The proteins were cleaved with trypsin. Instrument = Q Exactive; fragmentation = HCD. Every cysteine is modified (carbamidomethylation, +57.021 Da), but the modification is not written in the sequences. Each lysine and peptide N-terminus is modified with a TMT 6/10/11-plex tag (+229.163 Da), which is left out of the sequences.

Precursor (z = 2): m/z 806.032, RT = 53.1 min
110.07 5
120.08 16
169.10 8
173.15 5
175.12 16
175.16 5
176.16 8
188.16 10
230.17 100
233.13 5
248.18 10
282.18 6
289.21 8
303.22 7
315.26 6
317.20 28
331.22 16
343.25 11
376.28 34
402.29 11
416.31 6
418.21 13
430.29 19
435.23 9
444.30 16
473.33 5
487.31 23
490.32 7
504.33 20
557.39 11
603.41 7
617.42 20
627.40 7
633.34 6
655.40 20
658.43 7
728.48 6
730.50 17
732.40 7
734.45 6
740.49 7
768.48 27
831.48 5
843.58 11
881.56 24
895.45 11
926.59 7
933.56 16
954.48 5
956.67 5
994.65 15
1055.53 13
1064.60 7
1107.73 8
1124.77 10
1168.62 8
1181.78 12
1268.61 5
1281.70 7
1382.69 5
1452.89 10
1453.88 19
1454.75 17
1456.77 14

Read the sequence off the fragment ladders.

Precursor m/z 806.032, charge 2+, neutral mass 1610.049 Da.

y ions read from the C-terminal end; the starting point is water plus a proton (19.018):
y1 376.28: +357.26 = K(+229.16)
y2 504.33: +128.05 = Q
y3 617.42: +113.09 = L/I
y4 730.50: +113.08 = L/I
y5 843.58: +113.08 = L/I
y6 956.67: +113.09 = L/I
y8 1124.77: +168.10 = a gap that could be A + P
y9 1181.78: +57.01 = G
Delta (MH+ - last y): 429.28 = a gap that could be L/I + S, or T + V, after taking off the terminal +229.16

b-ion ladder, read starting at the N-terminus, from a single proton (1.007):
b1 317.20: +316.19 = S with the terminal +229.16
b2 430.29: +113.09 = L/I
b3 487.31: +57.02 = G
b5 655.40: +168.09 = a gap that could be A + P
b6 768.48: +113.08 = L/I
b7 881.56: +113.08 = L/I
b8 994.65: +113.09 = L/I
b9 1107.73: +113.08 = L/I
MH+ less water exceeds the last b ion by 485.32, corresponding to a gap that could be K(+229.16) + Q

That gives SLG[168.09 Da]LLLLQK; these steps do not settle the rest. I and L are not distinguished.

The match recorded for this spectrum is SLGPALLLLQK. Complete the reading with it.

Gap 168.09 -> PA (168.090)
Total: 1610.054 Da calculated, 1610.049 Da from the precursor.

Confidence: near certain
Matched peaks:
230.17,tag ion
282.18,internal-PAL
289.21,a1
317.20,b1
376.28,y1
402.29,a2
430.29,b2
487.31,b3
504.33,y2
617.42,y3
627.40,a5
655.40,b5
730.50,y4
740.49,a6
768.48,b6
843.58,y5
881.56,b7
956.67,y6
994.65,b8
1107.73,b9
1124.77,y8
1181.78,y9